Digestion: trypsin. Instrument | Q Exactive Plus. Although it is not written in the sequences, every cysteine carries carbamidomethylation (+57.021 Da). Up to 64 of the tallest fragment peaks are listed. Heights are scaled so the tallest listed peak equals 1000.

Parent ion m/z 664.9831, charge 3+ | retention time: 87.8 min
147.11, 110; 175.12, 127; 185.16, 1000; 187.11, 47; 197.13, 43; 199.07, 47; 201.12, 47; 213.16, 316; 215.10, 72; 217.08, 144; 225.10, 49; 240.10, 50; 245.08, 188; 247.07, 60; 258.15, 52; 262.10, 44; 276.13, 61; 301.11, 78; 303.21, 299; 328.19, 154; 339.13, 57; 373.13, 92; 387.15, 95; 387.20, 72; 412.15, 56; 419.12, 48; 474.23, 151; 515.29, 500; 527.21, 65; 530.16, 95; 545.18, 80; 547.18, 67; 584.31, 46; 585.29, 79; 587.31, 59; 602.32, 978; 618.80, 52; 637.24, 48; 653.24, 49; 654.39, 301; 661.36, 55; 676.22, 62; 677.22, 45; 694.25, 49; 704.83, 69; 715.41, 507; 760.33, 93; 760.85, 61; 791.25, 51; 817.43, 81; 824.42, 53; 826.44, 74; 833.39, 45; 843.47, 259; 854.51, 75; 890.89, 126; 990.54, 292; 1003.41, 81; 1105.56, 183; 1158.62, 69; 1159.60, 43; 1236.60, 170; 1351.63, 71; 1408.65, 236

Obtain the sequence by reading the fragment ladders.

At charge 3+, a precursor m/z of 664.9831 gives a neutral mass of 1991.927 Da.

y ladder (C-terminus first), start = water + proton (19.018):
y1 147.11: +128.09 = K
y2 303.21: +156.10 = R
y4 515.29: +212.08 = a gap consistent with D + P
y5 602.32: +87.03 = S
y6 715.41: +113.09 = L/I
y7 843.47: +128.06 = Q
y8 990.54: +147.07 = F
y9 1105.56: +115.02 = D
y10 1236.60: +131.04 = M
y11 1351.63: +115.03 = D
y12 1408.65: +57.02 = G
From the last y ion up to MH+: 584.28 = an unresolved gap

b-ion series, N-terminus onward, starting at 1.007 (a proton):
b2 213.16: +212.15 = a gap consistent with L/I + V
b3 328.19: +115.03 = D
b(n) 1003.41: +675.22 = an unresolved gap

From b 328.19, y 1408.65 and the neutral mass: 257.10 = a gap consistent with A + W, or C(+57.02) + P, or E + Q

So far the sequence reads (212.15 Da)D(257.10 Da)GDMDFQLS(212.08 Da)RK, with masses in place of the unread parts. L is written for L/I.

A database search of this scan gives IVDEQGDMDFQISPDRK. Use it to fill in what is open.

IV weighs 212.152, for the gap of 212.15.
EQ weighs 257.101, for the gap of 257.10.
PD weighs 212.080, for the gap of 212.08.
Total: 1991.926 Da calculated, 1991.927 Da from the precursor.

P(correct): 0.99
Matched peaks: 147.11 = y1, 185.16 = a2, 187.11 = internal-VD-CO, 201.12 = internal-IS, 213.16 = b2, 215.10 = internal-VD, 217.08 = internal-DE-CO, 245.08 = internal-DE, 247.07 = internal-DM, 258.15 = y4²⁺, 276.13 = internal-FQ, 301.11 = internal-QGD, 303.21 = y2, 328.19 = b3, 373.13 = internal-DEQ, 419.12 = internal-GDMD, 515.29 = y4, 584.31 = y5-H2O, 602.32 = y5, 618.80 = y10²⁺, 704.83 = y12²⁺, 715.41 = y6, 826.44 = y7-NH3, 843.47 = y7, 890.89 = y15²⁺, 990.54 = y8, 1003.41 = b9, 1105.56 = y9, 1236.60 = y10, 1351.63 = y11, 1408.65 = y12